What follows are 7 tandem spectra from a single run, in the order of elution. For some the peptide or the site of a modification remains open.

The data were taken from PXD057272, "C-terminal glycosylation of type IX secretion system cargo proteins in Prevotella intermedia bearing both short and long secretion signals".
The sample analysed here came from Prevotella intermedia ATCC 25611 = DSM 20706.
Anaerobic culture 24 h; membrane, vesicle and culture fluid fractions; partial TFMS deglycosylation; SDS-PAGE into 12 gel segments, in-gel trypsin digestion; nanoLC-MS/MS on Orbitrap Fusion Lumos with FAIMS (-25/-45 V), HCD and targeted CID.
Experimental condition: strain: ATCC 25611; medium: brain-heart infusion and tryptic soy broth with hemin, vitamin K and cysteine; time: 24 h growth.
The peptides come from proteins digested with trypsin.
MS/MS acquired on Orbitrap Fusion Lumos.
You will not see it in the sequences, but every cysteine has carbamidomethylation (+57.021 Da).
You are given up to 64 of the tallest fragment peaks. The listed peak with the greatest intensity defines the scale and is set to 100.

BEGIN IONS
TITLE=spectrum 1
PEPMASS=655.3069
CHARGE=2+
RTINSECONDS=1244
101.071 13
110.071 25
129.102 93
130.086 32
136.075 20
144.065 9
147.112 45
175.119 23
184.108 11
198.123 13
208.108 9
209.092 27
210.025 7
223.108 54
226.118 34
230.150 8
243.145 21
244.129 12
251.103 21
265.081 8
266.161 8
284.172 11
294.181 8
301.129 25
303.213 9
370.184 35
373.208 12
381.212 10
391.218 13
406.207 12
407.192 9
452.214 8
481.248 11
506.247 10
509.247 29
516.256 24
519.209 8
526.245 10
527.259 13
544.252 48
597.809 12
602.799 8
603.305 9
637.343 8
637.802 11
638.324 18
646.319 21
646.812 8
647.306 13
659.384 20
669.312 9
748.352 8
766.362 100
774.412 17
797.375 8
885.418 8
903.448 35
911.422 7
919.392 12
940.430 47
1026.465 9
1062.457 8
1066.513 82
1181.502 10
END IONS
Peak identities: [(110.071, "imm. H"), (129.102, "y1-H2O"), (130.086, "y1-NH3"), (136.075, "imm. Y"), (147.112, "y1"), (226.118, "b2-H2O"), (230.150, "y2-H2O"), (244.129, "b2"), (373.208, "y3-H2O"), (391.218, "y3"), (407.192, "b3"), (452.214, "y7^2"), (506.247, "y4"), (516.256, "a4"), (519.209, "internal PYDE[Methyl]"), (526.245, "b4-H2O"), (544.252, "b4"), (669.312, "y5"), (748.352, "y6-H2O"), (766.362, "y6"), (885.418, "y7-H2O"), (919.392, "b7"), (1062.457, "b8"), (1181.502, "y9")]
Best match: KDYHPYDE[Methyl]TK
Estimated probability: 90%

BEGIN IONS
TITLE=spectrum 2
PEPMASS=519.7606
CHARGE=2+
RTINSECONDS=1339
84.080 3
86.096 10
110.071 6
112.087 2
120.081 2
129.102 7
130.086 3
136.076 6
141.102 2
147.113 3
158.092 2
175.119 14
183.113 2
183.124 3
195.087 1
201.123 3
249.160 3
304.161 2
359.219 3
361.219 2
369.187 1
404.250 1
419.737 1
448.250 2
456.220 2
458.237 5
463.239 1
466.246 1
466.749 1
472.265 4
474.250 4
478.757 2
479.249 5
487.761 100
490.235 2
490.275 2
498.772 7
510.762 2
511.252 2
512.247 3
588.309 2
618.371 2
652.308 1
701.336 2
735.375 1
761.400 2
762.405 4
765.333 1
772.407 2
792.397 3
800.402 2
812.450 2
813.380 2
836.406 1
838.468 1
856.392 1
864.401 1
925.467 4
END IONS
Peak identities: [(112.087, "imm. R-NH3"), (120.081, "imm. F"), (158.092, "y1-NH3"), (175.119, "y1"), (183.124, "b1"), (359.219, "a3"), (361.219, "y3"), (448.250, "y4"), (487.761, "p-CH4SO^2"), (511.252, "p-NH3^2"), (588.309, "y6-CH4SO"), (652.308, "y6"), (701.336, "b7-CH4SO"), (735.375, "y7-CH4SO"), (765.333, "b7"), (792.397, "y8-CH4SO"), (800.402, "b8-CH4SO"), (836.406, "a8"), (856.392, "y8"), (864.401, "b8")]
Best match: [Delta:H(2)C(2)]-RGFGM[Oxidation]SSVR
Estimated probability: 35%
Other possibilities: none of these (confidence 65%)

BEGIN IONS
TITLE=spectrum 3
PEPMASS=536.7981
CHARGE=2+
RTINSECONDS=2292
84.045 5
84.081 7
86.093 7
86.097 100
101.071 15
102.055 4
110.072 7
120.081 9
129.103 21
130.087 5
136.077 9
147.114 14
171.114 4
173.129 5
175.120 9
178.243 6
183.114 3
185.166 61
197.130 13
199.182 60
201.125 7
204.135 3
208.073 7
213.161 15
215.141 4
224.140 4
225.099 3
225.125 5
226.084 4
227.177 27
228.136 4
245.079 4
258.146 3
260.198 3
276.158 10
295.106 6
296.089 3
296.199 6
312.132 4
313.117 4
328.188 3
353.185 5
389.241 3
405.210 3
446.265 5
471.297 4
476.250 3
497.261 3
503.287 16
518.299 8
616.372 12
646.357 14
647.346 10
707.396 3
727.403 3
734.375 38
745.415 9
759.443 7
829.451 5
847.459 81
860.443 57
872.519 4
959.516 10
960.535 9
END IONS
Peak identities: no ion series assigned
Best match: no peptide assigned

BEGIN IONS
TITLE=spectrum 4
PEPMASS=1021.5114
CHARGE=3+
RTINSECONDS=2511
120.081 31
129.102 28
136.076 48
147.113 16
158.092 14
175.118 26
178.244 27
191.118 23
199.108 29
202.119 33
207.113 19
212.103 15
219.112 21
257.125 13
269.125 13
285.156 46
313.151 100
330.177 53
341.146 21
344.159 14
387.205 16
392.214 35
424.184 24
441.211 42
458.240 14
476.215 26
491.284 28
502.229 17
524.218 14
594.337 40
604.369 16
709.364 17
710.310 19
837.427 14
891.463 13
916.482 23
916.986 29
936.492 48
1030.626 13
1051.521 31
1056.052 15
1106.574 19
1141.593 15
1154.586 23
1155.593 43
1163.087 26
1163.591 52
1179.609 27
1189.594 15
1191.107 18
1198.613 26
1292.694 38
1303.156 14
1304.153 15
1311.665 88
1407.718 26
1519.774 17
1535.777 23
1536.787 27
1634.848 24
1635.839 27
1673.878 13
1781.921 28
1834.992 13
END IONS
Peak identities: [(120.081, "imm. F"), (136.076, "imm. Y"), (158.092, "y1-NH3"), (175.118, "y1"), (257.125, "internal QQ"), (285.156, "a3"), (313.151, "b3"), (341.146, "internal PEN"), (424.184, "b4-NH3"), (441.211, "b4"), (594.337, "y4"), (709.364, "y5"), (837.427, "y6"), (891.463, "y14^2"), (936.492, "y7"), (1051.521, "y8"), (1141.593, "y19^2"), (1179.609, "y9"), (1198.613, "y20^2"), (1292.694, "y10"), (1303.156, "y22-NH3^2"), (1311.665, "y22^2"), (1407.718, "y11"), (1535.777, "y12"), (1536.787, "y12 isotope"), (1634.848, "y13"), (1635.839, "y13 isotope"), (1781.921, "y14")]
Best match: [Delta:H(2)C(2)]-TGQQPENATNTIFVQDIKDVQDKYQR
Estimated probability: 85%
Other possibilities: none of these (confidence 15%)

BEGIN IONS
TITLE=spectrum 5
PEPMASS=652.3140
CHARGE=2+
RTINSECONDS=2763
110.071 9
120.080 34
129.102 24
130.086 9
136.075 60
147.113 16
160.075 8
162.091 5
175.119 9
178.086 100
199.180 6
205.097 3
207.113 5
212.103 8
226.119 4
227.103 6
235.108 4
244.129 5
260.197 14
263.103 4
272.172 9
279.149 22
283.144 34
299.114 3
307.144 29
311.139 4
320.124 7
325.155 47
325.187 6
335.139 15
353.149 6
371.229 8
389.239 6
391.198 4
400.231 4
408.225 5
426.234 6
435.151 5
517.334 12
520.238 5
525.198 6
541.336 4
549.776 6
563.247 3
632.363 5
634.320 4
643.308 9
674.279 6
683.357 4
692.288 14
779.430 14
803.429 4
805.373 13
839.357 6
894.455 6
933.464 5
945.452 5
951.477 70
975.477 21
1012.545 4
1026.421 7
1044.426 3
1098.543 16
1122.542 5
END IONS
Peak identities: [(120.080, "imm. F"), (129.102, "y1-H2O"), (130.086, "y1-NH3"), (136.075, "imm. Y"), (147.113, "y1"), (178.086, "a1"), (205.097, "internal FG"), (235.108, "internal DF-CO"), (244.129, "internal DK"), (260.197, "y2"), (263.103, "internal DF"), (320.124, "internal FGD"), (325.155, "a2"), (335.139, "b2-H2O"), (353.149, "b2"), (371.229, "y3-H2O"), (389.239, "y3"), (391.198, "internal FDK"), (435.151, "internal GDFD"), (517.334, "y4"), (520.238, "internal FDKE"), (525.198, "b4"), (549.776, "y9^2"), (632.363, "y5"), (643.308, "p-H2O^2"), (779.430, "y6"), (894.455, "y7"), (933.464, "y8-H2O"), (951.477, "y8"), (1026.421, "b8-H2O"), (1044.426, "b8"), (1098.543, "y9")]
Best match: [Acetyl]-YFGDFDKELK
Estimated probability: 80%
Other possibilities: none of these (confidence 20%)

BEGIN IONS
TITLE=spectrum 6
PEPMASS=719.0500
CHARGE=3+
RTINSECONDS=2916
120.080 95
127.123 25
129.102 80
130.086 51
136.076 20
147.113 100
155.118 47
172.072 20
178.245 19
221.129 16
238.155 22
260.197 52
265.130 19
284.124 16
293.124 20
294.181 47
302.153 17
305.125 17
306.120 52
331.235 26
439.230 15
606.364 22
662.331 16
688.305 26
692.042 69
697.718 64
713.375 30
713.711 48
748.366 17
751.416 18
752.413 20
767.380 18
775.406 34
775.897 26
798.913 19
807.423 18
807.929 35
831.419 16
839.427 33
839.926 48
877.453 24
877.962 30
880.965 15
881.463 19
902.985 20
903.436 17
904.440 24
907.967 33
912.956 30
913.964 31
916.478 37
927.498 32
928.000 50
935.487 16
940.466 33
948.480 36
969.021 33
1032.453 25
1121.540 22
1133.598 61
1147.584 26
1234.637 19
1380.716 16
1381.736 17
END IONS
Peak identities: [(120.080, "imm. F"), (127.123, "a1"), (129.102, "y1-H2O"), (130.086, "y1-NH3"), (147.113, "y1"), (155.118, "b1"), (238.155, "b2-CH4SO"), (260.197, "y2"), (302.153, "b2"), (331.235, "y3"), (606.364, "y5"), (662.331, "b5"), (697.718, "p-CH4SO^3"), (713.375, "p-NH3^3"), (713.711, "p-NH3^3 isotope"), (775.406, "b6"), (839.427, "b14^2"), (839.926, "b14^2 isotope"), (877.962, "y15^2"), (904.440, "b15-NH3^2"), (912.956, "b15^2"), (927.498, "y16^2"), (928.000, "y16^2 isotope"), (948.480, "b16^2"), (1380.716, "y12")]
Best match: [Delta:H(2)C(2)]-KM[Oxidation]VFNIFGADRIDQFAIK
Estimated probability: 90%

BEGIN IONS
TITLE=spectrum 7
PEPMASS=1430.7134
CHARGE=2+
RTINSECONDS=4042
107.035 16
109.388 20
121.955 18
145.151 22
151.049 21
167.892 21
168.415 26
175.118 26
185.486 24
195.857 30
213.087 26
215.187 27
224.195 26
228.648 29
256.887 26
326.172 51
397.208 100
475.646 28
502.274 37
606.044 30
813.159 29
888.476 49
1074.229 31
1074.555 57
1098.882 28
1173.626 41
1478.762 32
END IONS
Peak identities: [(175.118, "y1"), (213.087, "b2"), (326.172, "b3"), (397.208, "b4"), (502.274, "y4"), (888.476, "y7"), (1074.555, "y8"), (1173.626, "y9"), (1478.762, "y12")]
Best match: [Delta:H(2)C(2)]-EGLALLNGTQNMNSFAVWCLLQAQR
Estimated probability: 40%
Other possibilities: none of these (confidence 60%)